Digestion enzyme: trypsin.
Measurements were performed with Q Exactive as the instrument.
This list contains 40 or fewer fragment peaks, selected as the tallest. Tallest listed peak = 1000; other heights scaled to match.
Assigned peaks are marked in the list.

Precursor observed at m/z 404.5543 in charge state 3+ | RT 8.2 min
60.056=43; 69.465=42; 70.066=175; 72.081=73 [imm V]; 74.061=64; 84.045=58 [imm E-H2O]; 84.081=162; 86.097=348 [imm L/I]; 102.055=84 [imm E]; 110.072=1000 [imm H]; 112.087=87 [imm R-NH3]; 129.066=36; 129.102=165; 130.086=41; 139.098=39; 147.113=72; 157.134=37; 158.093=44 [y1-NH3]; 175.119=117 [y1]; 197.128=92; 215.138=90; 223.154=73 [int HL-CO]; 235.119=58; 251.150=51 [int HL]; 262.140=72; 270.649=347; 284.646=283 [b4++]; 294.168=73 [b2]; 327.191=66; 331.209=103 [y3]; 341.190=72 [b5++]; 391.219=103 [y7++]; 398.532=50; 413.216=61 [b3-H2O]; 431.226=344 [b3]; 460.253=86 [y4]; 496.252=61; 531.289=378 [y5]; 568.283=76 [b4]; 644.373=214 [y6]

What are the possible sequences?
RHHHLAEGVR, confident, 99%

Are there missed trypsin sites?
missed=1; after R1.